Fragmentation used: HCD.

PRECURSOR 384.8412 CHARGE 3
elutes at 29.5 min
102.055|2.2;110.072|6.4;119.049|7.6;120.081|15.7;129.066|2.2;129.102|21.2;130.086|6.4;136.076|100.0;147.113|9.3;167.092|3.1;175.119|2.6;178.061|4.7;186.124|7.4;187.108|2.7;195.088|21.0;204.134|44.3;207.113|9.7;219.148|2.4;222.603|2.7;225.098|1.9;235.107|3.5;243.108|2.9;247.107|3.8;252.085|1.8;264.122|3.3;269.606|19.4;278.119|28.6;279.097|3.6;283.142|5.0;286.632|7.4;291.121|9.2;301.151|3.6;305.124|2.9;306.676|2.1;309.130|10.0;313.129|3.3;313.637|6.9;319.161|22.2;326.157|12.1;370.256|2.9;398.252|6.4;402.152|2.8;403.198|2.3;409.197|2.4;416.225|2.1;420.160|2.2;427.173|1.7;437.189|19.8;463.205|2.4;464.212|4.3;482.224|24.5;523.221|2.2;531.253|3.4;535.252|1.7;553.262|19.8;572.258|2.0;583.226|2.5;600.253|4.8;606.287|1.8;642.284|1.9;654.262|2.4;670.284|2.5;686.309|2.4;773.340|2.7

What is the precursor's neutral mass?
(m/z − 1.00728) × 3 = 1151.502 Da.

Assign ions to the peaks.
y1+ +K 147.113; y2+ +G 204.134; y3+ +D 319.161; y4+ +Y 482.224; y5+ +A 553.262; b2+ +GH 195.088; b3+ +N 309.130; b4+ +Q 437.189; b5+ +Y 600.253; y1-H2O+ 129.102; y1-NH3+ 130.086; y2-H2O+ 186.124; y2-NH3+ 187.108; y3-H2O+ 301.151; y4-H2O+ 464.212; y5-H2O+ 535.252; b3-H2O+ 291.121; b4-NH3+ 420.160; b5-NH3+ 583.226; b6-NH3+ 654.262; a2+ 167.092; a4+ 409.197; a5+ 572.258; YA-CO internal 207.113; YA internal 235.107; NQ internal 243.108; YD internal 279.097; immonium H 110.072; immonium Y 136.076

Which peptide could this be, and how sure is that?
GHNQYAYDGK, probability 99%

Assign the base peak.
m/z 136.076 represents immonium Y, namely the immonium ion of tyrosine.

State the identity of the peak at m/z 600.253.
The signal at m/z 600.253 corresponds to b5+, namely the first 5 residues (GHNQY), charge 1+.

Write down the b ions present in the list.
b2, b3, b4 and b5.

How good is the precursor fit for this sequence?
The calculated m/z comes out at 384.8405, for an error of +1.9 ppm.